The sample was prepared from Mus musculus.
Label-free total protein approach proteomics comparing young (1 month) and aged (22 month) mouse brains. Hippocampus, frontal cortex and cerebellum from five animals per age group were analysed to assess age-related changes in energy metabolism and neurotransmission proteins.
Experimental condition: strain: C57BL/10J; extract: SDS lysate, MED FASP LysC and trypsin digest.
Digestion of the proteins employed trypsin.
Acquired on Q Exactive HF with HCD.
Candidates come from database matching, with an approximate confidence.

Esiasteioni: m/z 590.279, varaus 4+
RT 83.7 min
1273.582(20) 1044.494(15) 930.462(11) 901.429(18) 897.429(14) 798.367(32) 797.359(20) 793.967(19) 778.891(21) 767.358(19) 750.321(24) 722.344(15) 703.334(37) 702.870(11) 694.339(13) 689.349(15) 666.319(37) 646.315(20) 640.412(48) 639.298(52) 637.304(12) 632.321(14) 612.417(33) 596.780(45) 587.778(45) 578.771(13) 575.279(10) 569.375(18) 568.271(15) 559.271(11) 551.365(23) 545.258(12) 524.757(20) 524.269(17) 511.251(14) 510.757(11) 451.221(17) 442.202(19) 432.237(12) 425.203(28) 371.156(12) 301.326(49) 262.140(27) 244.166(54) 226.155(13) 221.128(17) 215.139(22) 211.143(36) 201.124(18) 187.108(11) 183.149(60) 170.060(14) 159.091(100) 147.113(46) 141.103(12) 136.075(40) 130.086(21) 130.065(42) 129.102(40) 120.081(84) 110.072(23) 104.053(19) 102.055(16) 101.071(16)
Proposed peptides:
1. EIMRHSFFSGVNWQDVYDK, very high, 99%
Mods: none
Elemental formula: C107H152N28O31S
Theoretical neutral mass: 2357.0899 Da
Organism: Mus musculus
Measured neutral mass: 2357.087 Da
Explained peaks:
Imm-W 159.091
Imm-F 120.081
y5 639.298
y1 147.113
b10++ 596.780
b10-H2O++ 587.778
y1-H2O 129.102
Imm-Y 136.075
b12++ 703.334
y3 425.203
y2 262.140
y6-NH3 750.321
Imm-H 110.072
a2 215.139
y1-NH3 130.086
b11++ 646.315
b8++ 524.757
Imm-M 104.053
y6 767.358
b7 901.429
b7++ 451.221
y4 524.269
a1 102.055
Imm-Q 101.071
b9++ 568.271
b12-H2O++ 694.339
b11-H2O++ 637.304
b9-H2O++ 559.271